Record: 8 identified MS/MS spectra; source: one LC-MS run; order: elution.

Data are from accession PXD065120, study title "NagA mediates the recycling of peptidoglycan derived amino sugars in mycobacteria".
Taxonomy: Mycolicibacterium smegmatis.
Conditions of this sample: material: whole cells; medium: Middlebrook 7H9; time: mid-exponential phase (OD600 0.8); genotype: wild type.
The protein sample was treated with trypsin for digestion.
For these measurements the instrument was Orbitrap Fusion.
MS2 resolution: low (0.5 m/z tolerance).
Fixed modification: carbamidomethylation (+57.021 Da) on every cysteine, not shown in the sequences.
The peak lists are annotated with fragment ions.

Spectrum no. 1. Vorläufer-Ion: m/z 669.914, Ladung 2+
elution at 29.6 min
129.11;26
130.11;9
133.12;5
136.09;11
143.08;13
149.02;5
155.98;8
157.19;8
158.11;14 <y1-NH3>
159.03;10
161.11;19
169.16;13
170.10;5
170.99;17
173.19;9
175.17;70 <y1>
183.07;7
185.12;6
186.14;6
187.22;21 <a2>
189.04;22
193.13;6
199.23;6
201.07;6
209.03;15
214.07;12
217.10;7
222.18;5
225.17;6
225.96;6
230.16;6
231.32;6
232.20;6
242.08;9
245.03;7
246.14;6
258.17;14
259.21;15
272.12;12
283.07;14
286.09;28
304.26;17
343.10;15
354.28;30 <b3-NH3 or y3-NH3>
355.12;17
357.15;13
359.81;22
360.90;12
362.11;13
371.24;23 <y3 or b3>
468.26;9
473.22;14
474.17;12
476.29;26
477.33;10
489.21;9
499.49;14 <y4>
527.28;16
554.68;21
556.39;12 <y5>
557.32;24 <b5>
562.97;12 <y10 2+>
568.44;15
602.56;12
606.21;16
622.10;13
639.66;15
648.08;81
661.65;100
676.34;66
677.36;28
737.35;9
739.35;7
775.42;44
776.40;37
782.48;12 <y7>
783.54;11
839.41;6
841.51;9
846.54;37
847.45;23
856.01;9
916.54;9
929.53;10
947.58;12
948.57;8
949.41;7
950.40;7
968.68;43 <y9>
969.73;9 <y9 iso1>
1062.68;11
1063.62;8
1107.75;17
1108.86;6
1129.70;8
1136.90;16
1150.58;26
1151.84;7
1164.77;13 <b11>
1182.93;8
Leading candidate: TLRGELLGKPVR (confidence 99%)
Modified residues: none | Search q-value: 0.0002 | Measured neutral mass: 1337.813 Da

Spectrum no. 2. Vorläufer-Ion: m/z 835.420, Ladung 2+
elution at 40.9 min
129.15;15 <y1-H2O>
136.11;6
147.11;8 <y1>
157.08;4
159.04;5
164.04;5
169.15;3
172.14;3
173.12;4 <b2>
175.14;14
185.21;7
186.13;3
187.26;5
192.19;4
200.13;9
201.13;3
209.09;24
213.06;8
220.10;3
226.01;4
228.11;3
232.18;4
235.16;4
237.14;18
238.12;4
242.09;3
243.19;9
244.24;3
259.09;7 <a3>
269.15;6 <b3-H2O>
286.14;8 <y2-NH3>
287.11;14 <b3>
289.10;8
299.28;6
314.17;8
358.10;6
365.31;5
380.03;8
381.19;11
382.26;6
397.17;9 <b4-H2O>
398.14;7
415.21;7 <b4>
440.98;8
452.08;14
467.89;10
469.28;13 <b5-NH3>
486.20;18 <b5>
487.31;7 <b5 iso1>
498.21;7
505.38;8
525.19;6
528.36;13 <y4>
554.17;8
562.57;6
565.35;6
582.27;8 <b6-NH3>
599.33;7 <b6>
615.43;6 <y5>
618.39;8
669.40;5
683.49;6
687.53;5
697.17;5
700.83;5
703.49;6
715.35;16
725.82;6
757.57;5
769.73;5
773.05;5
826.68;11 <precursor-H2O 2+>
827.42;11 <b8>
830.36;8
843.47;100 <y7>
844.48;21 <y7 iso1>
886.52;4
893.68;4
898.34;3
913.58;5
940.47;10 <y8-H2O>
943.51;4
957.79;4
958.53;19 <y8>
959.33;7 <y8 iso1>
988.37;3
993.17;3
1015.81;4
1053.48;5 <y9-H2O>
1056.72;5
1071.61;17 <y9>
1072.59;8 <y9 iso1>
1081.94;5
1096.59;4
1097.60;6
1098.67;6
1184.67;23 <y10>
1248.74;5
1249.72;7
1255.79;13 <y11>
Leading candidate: DGNQALIDPMSPQRK (confidence 99%)
Modified residues: none | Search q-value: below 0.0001 | Measured neutral mass: 1668.825 Da

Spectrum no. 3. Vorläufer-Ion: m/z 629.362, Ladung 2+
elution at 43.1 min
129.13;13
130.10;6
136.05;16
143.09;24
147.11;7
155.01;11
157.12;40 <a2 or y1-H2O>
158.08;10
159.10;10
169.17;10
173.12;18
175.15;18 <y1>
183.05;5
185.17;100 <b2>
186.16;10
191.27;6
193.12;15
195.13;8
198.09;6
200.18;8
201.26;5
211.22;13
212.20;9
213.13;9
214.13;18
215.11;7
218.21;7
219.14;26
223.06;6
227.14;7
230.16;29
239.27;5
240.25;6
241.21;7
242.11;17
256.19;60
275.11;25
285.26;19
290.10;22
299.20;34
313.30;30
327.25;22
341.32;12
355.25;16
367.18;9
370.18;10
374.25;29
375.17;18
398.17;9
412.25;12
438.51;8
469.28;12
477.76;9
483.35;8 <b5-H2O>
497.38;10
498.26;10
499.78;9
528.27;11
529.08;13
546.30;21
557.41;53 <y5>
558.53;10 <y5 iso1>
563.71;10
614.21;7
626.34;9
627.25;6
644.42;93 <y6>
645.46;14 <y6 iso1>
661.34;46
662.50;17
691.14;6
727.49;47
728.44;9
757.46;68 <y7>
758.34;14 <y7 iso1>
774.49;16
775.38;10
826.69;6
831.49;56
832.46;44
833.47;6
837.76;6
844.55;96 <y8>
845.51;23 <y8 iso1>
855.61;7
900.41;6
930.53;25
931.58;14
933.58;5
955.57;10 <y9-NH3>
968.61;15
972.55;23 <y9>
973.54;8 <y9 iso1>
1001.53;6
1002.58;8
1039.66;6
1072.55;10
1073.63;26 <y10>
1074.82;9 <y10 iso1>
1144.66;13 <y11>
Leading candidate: LATQSISPATLR (confidence 99%)
Modified residues: none | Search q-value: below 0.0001 | Measured neutral mass: 1256.709 Da

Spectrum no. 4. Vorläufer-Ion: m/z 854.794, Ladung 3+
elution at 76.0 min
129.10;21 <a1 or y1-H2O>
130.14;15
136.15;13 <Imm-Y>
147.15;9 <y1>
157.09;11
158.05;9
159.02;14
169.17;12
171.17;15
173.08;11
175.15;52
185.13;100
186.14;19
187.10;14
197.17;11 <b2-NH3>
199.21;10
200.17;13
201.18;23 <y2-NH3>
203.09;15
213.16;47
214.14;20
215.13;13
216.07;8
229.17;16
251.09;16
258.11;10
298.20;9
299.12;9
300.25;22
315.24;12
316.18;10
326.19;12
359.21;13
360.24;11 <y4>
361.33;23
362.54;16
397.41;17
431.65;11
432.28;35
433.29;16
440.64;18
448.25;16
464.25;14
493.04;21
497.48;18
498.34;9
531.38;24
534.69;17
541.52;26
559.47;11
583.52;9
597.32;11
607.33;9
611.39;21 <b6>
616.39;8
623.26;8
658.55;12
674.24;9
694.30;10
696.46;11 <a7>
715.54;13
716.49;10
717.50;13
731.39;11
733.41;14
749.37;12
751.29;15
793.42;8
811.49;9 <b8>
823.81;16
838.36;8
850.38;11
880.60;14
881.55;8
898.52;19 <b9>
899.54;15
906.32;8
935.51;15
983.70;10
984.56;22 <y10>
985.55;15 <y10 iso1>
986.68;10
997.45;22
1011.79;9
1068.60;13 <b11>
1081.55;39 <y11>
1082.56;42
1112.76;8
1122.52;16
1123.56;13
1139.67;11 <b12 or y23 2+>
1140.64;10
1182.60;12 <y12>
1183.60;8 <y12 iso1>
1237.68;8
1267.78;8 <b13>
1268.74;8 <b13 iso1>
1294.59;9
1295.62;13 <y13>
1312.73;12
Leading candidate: RGAIVNISSIGAQITPPGSGYYAAAK (confidence 99%)
Modified residues: none | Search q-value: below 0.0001 | Measured neutral mass: 2561.360 Da

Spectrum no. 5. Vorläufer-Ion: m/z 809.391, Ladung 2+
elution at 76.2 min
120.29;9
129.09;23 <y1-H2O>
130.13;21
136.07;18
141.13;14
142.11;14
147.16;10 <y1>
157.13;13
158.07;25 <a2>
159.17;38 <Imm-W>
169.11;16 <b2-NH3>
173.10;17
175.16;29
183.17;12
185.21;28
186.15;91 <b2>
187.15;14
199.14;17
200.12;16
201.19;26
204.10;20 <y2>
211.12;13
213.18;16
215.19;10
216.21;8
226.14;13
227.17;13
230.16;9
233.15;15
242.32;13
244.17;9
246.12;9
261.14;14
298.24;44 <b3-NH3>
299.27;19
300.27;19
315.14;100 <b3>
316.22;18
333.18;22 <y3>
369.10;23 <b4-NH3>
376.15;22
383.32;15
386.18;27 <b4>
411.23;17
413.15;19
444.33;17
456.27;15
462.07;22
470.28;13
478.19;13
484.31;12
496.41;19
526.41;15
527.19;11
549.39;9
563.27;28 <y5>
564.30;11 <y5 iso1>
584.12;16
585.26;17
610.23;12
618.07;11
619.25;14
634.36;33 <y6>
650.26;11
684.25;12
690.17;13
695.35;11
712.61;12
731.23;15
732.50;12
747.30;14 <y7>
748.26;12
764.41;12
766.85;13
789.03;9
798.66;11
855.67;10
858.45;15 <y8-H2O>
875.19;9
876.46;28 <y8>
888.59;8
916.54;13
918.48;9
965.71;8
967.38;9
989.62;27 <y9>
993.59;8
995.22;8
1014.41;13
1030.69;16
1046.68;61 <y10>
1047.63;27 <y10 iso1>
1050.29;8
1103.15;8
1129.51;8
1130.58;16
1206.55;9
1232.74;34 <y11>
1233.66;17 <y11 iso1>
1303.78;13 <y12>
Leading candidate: NAEAWGLELATEEGK (confidence 99%)
Modified residues: none | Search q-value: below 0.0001 | Measured neutral mass: 1616.767 Da

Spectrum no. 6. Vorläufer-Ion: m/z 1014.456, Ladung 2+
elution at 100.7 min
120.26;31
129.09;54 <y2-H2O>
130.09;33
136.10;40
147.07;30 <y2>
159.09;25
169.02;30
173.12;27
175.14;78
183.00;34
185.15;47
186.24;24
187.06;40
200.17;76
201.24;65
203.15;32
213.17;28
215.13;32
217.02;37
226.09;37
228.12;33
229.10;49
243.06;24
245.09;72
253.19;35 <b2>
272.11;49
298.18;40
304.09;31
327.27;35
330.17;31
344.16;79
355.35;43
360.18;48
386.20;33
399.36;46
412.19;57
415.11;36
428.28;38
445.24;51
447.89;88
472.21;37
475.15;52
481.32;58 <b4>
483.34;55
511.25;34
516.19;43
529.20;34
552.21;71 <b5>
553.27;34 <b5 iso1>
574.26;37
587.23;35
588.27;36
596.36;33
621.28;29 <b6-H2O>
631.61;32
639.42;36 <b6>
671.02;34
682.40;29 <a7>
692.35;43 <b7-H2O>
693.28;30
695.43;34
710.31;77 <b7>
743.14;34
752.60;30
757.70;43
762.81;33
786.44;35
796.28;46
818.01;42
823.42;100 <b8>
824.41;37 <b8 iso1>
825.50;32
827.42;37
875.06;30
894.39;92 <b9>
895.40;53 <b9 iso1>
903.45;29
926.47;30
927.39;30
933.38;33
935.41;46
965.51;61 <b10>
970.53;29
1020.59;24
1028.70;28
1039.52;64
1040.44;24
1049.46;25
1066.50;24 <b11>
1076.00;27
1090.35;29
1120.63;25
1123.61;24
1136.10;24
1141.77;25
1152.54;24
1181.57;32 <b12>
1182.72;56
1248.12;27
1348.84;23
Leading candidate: HDDLASALAATDLDEDDLAG (confidence 99%)
Modified residues: none | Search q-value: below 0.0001 | Measured neutral mass: 2026.897 Da

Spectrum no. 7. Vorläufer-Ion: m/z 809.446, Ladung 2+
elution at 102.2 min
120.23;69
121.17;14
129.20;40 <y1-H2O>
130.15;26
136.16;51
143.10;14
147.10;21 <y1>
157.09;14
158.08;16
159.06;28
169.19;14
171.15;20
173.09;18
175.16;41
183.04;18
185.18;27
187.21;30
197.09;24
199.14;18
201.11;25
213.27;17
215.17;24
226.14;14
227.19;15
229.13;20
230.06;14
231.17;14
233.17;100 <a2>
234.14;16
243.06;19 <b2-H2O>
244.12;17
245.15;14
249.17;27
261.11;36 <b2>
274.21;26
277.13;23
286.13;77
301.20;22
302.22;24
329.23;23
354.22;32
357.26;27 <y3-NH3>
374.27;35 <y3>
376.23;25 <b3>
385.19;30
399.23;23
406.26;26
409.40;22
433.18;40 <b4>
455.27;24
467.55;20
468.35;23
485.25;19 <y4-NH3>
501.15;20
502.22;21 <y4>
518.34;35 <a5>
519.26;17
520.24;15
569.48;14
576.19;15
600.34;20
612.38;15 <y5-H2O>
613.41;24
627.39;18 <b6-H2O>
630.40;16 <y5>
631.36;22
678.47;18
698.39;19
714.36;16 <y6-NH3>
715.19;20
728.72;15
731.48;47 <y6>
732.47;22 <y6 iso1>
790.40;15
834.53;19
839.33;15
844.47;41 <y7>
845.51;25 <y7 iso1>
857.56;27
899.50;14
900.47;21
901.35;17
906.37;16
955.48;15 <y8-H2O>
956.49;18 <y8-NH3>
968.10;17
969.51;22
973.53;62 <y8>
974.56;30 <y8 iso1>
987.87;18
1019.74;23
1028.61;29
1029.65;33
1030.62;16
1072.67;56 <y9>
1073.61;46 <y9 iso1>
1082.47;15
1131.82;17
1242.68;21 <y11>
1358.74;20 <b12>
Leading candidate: FLDGLVELTQQNLK (confidence 99%)
Modified residues: none | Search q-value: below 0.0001 | Measured neutral mass: 1616.877 Da

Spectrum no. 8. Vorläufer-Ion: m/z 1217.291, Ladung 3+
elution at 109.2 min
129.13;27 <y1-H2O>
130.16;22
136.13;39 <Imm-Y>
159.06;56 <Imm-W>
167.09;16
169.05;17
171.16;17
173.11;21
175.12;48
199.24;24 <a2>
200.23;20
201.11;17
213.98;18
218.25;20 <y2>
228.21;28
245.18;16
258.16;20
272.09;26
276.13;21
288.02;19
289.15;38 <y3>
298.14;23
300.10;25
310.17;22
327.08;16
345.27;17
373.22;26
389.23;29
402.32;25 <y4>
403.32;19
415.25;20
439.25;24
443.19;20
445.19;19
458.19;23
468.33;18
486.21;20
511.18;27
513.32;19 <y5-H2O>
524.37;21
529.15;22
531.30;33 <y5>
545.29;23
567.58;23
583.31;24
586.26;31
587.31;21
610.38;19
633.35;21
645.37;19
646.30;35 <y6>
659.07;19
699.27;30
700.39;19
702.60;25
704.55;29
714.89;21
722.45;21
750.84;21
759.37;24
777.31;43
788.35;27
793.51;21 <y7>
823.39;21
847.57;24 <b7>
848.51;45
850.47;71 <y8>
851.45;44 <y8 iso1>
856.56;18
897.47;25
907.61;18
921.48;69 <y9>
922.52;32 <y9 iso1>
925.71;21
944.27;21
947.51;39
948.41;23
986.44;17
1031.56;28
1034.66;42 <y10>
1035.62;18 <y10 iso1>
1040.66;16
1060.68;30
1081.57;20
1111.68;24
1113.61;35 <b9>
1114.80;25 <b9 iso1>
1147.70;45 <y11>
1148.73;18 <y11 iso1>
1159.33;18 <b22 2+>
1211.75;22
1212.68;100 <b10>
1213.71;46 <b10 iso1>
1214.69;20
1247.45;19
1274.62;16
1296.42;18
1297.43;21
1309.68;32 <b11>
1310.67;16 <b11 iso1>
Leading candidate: LLYTLGWHEVPPPPSADDAVGTWLIAGFDELAAK (confidence 90%)
Modified residues: none | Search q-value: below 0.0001 | Measured neutral mass: 3648.851 Da